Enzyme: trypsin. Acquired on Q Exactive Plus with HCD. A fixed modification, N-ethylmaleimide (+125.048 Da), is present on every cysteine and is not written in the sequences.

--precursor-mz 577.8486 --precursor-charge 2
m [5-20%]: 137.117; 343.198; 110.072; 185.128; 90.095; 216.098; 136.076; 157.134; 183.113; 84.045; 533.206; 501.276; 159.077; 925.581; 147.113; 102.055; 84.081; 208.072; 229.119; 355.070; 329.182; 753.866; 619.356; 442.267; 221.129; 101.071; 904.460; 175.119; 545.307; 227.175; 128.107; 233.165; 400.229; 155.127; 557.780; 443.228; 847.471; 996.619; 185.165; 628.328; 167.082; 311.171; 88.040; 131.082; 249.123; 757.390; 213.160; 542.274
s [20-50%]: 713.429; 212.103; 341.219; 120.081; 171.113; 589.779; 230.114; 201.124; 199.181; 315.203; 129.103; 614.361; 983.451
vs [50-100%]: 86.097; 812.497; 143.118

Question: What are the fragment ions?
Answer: 155.13 (y1 +K(+8)), 400.23 (y4 +TSG), 501.28 (y5 +T), 614.36 (y6 +I), 713.43 (y7 +V), 812.50 (y8 +V), 925.58 (y9 +I), 996.62 (y10 +A), 159.08 (b2 +AS), 230.11 (b3 +A), 343.20 (b4 +I), 442.27 (b5 +V), 137.12 (y1-H2O), 212.10 (b3-H2O), 131.08 (a2), 315.20 (a4), 86.10 (imm L/I)

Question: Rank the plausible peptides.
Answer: ASAIVVITTSGK(+8), 0.99

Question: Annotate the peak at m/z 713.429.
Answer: Peak at m/z 713.429, assigned y7: the last 7 residues (VITTSGK), charge 1+.

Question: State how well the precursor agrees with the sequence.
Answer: The expected m/z is 577.8472, making the error +2.5 ppm.

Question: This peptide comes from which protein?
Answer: Pyruvate kinase (Pyk, O62619), residues 427 to 438.